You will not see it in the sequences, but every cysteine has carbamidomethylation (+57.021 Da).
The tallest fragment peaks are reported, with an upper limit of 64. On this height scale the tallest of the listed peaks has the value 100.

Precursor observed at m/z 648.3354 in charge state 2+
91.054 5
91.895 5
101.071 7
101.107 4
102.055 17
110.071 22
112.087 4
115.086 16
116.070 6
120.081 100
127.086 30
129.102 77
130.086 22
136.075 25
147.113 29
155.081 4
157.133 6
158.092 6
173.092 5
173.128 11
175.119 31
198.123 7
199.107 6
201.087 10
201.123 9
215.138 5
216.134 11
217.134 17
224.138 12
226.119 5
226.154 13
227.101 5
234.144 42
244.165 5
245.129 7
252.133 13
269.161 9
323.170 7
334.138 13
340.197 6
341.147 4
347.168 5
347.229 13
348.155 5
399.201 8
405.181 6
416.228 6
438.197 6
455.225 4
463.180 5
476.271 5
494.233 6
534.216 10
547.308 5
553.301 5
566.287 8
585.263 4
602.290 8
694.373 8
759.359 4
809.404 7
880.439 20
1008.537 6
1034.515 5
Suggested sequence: [Carbamyl]-FPKADFAEISK, 75% or FPK[Carbamyl]ADFAEISK, 10%
The peaks do not settle the modification site.
Protein: Albumin (ALB, A0A6I9IHM8)
Protein positions: 246-256
Protein's organism: Vicugna pacos
Observed mass: 1294.656 Da
Fragment matches (first sequence):
mz,ion
120.081,imm(F)
129.102,y1-H2O
234.144,y2
147.113,y1
130.086,y1-NH3
880.439,y8
102.055,imm(E)
347.229,y3
334.138,internal ADF
216.134,y2-H2O
602.290,b5
399.201,b3-NH3
694.373,y6
809.404,y7
1008.537,y9
416.228,b3
476.271,y4
463.180,internal DFAE
348.155,internal FAE
547.308,y5
553.301,y10^2
101.107,imm(K)
585.263,b5-NH3

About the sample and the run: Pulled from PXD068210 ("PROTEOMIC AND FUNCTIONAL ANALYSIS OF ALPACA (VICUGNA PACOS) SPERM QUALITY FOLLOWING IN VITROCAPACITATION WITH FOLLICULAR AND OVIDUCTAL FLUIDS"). The specimen is from Vicugna pacos. Conditions of this sample: material: follicular fluid; time: preovulatory (7-9 mm follicles). The proteins had been digested by trypsin. Spectra from Q Exactive, fragmentation method HCD.